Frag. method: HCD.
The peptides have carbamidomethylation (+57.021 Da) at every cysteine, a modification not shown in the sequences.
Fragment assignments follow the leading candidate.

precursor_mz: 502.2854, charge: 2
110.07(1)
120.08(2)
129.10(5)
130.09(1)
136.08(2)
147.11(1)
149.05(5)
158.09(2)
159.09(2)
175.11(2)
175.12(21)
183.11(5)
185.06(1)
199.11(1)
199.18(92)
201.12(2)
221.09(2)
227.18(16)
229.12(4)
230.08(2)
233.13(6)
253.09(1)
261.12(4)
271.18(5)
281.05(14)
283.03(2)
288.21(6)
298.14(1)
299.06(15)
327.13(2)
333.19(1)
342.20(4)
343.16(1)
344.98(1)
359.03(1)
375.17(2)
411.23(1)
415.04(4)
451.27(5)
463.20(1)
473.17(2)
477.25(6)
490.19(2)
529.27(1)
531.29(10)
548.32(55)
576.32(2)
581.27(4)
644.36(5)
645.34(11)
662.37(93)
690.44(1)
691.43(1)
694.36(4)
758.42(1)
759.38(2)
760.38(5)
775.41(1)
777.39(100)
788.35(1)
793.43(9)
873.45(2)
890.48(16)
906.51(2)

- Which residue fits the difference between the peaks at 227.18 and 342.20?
  Taking the difference yields 115.02, in agreement with aspartate (D), residue mass 115.03.

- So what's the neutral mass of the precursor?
  1002.556 Da, i.e. (m/z − 1.00728) × 2.

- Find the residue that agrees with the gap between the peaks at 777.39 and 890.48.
  The peaks are 113.09 apart, matching leucine or isoleucine (L/I) with residue mass 113.08.

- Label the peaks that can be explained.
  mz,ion
136.08,imm. Y
158.09,y1-NH3
175.12,y1
199.18,a2
201.12,internal ID-CO
227.18,b2
229.12,internal ID
230.08,internal DN
233.13,internal PY-CO
261.12,internal PY
271.18,y2-NH3
288.21,y2
327.13,internal DNP
342.20,b3
343.16,internal IDN
375.17,internal NPY
451.27,y3
490.19,internal DNPY
531.29,y4-NH3
548.32,y4
645.34,y5-NH3
662.37,y5
759.38,y6-H2O
777.39,y6
873.45,y7-NH3
890.48,y7

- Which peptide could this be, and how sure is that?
  IIDNPYLR
Chance of being right: 0.99
Could also be: -

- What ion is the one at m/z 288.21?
  The signal at m/z 288.21 is annotated y2: the last 2 residues (LR), charge 1+.

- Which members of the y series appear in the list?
  y1, y2, y3, y4, y5, y6 and y7.